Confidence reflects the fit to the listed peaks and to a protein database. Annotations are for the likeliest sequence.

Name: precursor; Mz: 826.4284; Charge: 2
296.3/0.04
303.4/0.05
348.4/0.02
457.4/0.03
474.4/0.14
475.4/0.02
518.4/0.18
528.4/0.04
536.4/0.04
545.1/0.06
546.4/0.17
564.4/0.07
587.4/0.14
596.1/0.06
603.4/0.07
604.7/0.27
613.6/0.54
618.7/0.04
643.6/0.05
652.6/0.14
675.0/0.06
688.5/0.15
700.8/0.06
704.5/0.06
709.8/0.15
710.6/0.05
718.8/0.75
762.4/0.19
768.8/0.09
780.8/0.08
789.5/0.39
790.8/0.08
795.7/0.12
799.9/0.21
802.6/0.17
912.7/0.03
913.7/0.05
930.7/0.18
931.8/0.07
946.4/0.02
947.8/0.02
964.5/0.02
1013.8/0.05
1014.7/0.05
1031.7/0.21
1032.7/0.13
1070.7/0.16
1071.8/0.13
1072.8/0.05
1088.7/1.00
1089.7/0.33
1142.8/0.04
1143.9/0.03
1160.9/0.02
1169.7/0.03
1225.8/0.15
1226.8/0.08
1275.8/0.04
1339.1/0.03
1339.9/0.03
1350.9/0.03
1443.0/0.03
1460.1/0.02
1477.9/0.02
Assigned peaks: none
Hits: no confident match
Neutral mass: 1650.842 Da

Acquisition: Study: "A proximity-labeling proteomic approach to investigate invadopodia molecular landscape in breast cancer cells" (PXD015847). The sample originates from Homo sapiens. BioID proximity biotinylation was used to map the in-cell neighbours of the invadopodia protein Tks5 in MDA-MB-231 breast cancer cells seeded on gelatin. Biotinylated proteins captured from cells expressing full-length Tks5-BirA*, PX-domain-deleted Tks5-BirA* (short form, not localized to invadopodia) or BirA* alone were compared by label-free quantification, with biological duplicates each injected three times. Conditions of this sample: strain: MDA-MB-231; material: cells; extract: avidin pulldown of biotinylated proteins. Digestion protease: trypsin. Instrument used: LTQ Orbitrap Velos. Low-resolution MS/MS; allow 0.5 m/z on fragment masses.